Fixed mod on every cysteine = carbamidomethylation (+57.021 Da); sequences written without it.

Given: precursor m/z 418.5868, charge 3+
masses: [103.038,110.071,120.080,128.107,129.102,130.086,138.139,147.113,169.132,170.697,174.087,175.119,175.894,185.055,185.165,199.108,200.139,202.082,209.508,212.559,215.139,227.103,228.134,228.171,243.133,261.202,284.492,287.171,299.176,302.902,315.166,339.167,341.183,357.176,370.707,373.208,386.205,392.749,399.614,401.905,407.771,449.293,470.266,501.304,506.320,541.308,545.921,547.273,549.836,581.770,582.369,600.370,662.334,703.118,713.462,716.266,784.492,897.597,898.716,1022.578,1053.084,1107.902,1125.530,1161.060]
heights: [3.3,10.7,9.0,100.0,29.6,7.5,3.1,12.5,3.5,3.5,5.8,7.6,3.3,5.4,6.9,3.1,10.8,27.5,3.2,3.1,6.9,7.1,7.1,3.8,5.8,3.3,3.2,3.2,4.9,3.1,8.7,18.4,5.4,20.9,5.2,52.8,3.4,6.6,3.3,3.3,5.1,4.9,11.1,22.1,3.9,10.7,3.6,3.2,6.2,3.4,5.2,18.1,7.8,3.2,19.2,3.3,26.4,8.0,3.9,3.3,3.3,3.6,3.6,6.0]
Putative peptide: (+42.01)-LSNLALVKPEK, almost certain
Mods: acetylation on the N-terminus | Molecular formula: C57H100N14O17 | Calculated monoisotopic mass: 1252.7391 Da | Error: -0.4 ppm | Cleavages seen: 9 of 10 | Source protein: Programmed cell death protein 5 (PDCD5, O14737) | Location: 56-66 | Species: Homo sapiens | Measured neutral mass: 1252.739 Da | Stretches of unproven order: P9-E10
Peak annotations:
y1	147.113
y3	373.208
y4	501.304
y5	600.370
y6	713.462
y7	784.492
y7(2+)	392.749
y8(2+)	449.293
y9(2+)	506.320
y10(2+)	549.836
b2	243.133
b3	357.176
b4	470.266
b5	541.308
y1-H2O	129.102
y1-NH3	130.086
y5-H2O	582.369
b3-H2O	339.167
a1	128.107
a2	215.139
int. SN-CO	174.087
int. PE-CO	199.108
int. NL-CO	200.139
int. SN	202.082
int. PE	227.103
int. NL	228.134
int. VK	228.171
int. SNL	315.166
int. SNLA	386.205

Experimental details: The sample material stems from Homo sapiens. Proteolytic enzyme: trypsin. Fragmented by HCD.